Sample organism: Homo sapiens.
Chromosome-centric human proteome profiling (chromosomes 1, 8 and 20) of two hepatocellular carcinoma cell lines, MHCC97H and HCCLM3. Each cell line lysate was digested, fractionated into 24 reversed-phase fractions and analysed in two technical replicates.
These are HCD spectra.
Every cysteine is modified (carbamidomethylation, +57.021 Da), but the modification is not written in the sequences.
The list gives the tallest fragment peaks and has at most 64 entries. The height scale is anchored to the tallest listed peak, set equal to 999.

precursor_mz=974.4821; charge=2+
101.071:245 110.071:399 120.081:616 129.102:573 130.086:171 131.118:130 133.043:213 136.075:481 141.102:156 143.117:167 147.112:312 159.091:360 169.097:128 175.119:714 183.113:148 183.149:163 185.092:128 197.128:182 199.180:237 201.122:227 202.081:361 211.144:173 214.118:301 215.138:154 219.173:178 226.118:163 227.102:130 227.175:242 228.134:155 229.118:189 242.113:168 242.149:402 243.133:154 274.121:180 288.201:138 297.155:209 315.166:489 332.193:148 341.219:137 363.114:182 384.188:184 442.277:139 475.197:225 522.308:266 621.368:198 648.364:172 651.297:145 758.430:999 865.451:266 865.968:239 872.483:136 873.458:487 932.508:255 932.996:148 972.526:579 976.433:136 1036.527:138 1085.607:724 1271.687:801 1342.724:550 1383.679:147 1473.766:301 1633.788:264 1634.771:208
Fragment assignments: 175.12 -> y1, 288.20 -> y2, 522.31 -> y4, 621.37 -> y5, 758.43 -> y6, 873.46 -> y7, 972.53 -> y8, 1085.61 -> y9, 1271.69 -> y10, 1342.72 -> y11, 1473.77 -> y12, 1633.79 -> y13, 202.08 -> b2, 315.17 -> b3, 475.20 -> b4, 976.43 -> b8, 297.16 -> b3-H2O, 183.11 -> SL-H2O internal, 201.12 -> SL internal, 274.12 -> LC internal, 363.11 -> CMA internal, 110.07 -> Imm-H, 133.04 -> Imm-C(cam), 136.08 -> Imm-Y, 159.09 -> Imm-W
Best candidate: NSLCMAWLVDHVYAIR (near certain)
Formula: C87H134N24O23S2 | Precursor mass error: +0.1 ppm | Order not fixed by the main ion series: N1-S2, Y13-A14